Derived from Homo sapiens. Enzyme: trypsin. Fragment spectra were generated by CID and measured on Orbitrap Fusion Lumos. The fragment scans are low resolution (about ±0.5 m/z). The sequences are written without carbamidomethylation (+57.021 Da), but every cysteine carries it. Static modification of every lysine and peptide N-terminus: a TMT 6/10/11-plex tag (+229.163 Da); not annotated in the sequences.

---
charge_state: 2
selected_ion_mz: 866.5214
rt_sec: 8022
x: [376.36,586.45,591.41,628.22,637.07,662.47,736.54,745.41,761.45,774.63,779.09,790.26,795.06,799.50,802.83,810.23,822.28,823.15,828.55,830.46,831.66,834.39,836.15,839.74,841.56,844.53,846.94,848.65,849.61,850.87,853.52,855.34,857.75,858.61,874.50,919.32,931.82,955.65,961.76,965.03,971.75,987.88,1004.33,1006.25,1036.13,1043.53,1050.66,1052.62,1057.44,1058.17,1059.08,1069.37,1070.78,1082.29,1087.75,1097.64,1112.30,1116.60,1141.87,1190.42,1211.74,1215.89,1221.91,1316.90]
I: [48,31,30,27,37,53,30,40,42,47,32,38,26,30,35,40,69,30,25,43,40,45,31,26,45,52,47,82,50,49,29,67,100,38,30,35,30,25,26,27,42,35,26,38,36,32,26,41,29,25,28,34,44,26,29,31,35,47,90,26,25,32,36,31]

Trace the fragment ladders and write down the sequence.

The precursor m/z of 866.5214 at charge 2+ translates to a neutral mass of 1731.028 Da.

y series, read from the C-terminus, starting from water plus a proton (19.018):
y1 376.36: +357.34 = K(+229.16)
y3 591.41: +215.05 = a gap that fits N + T, or Q + S (order open)
y4 662.47: +71.06 = A
y5 761.45: +98.98 = V
y6 874.50: +113.05 = L/I
y7 987.88: +113.38 = L/I
y8 1116.60: +128.72 = E
y9 1215.89: +99.29 = V
y10 1316.90: +101.01 = T
MH+ exceeds the last y ion by 415.14, corresponding to W with the terminal +229.16

With a proton (1.007) as the starting point, the b ladder from the N-terminus reads:
b(n) 745.41: +744.40 = a gap, not read here
b(n) 971.75: +226.34 = a gap that fits E + P, or L/I + L/I (order open)
b(n) 1070.78: +99.03 = V
b(n) 1141.87: +71.09 = A
From the last b ion to the whole peptide (MH+ - H2O): 572.15 = a gap, not read here

These singly charged ions give only part of the sequence: WTVELLVA(215.05 Da)K. Each L may be isoleucine.

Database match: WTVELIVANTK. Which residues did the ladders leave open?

215.05: NT, 215.091 by calculation
Calculated mass 1731.034 Da; observed 1731.028 Da.

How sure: 99%
Peaks accounted for: 376.36 (y1), 591.41 (y3), 662.47 (y4), 761.45 (y5), 874.50 (y6), 987.88 (y7), 1116.60 (y8), 1215.89 (y9), 1316.90 (y10), 745.41 (b4), 971.75 (b6), 1070.78 (b7), 1141.87 (b8), 857.75 (parent-H2O^2+)